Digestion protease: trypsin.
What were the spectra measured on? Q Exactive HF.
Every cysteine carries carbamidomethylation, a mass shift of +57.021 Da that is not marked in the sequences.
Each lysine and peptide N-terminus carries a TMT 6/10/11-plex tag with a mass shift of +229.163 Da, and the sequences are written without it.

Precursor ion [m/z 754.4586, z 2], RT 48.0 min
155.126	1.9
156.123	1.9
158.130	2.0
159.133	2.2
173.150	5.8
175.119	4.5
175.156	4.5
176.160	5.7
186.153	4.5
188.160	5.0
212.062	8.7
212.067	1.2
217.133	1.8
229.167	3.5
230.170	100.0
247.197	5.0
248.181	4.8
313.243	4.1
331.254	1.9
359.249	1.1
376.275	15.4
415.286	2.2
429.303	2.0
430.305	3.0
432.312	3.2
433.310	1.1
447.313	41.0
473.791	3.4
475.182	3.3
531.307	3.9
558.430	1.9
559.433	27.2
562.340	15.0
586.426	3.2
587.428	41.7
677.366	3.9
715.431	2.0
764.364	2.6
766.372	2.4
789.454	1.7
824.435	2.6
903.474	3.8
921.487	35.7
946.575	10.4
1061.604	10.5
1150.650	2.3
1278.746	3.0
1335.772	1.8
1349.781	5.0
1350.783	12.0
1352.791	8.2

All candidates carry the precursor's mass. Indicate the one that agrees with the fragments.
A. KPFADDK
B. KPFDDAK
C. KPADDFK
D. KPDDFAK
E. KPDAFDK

B, peptide KPFDDAK. The b and y ion matches total 5 for A, 11 for B, 4 for C, 7 for D and 4 for E.

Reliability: 0.99
Interpreted peaks: intact tag 230.170 | y1-NH3+ 359.249 | y1+ 376.275 | y2-H2O+ 429.303 | y2+ 447.313 | b4++ 473.791 | int. PFDD 475.182 | b5++ 531.307 | a1+ 559.433 | y3+ 562.340 | b1+ 587.428 | y4+ 677.366 | y5+ 824.435 | y6-H2O+ 903.474 | y6+ 921.487 | b4+ 946.575 | b5+ 1061.604